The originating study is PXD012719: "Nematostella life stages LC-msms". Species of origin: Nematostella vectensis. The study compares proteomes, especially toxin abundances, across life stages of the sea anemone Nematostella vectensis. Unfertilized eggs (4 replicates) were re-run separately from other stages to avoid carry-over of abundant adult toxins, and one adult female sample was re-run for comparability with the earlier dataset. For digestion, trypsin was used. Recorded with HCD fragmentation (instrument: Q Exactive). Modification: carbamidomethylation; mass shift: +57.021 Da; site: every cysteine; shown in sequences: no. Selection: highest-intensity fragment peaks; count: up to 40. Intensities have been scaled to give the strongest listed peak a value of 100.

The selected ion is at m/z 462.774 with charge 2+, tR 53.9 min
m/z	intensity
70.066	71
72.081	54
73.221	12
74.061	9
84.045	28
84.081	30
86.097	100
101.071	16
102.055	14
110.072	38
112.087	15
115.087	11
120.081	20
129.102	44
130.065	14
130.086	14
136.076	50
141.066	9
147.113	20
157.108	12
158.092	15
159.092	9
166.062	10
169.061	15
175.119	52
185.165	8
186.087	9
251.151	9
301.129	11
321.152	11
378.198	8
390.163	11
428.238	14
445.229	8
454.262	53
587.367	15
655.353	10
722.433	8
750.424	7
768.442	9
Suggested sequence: RLAFVYR
Confidence: 99%
Could also be: n/a
PTMs: none
Chemical formula: C44H69N13O9
Explained intensity: 48%
Species: Nematostella vectensis
Fragment annotation:
m/z 72.081: imm(V)
m/z 86.097: imm(L/I)
m/z 112.087: imm(R-NH3)
m/z 120.081: imm(F)
m/z 136.076: imm(Y)
m/z 157.108: y(1)-H2O
m/z 158.092: y(1)-NH3
m/z 175.119: y(1)
m/z 454.262: precursor-NH3 2+
m/z 587.367: b(5)
m/z 655.353: y(5)
m/z 722.433: a(6)
m/z 750.424: b(6)
m/z 768.442: y(6)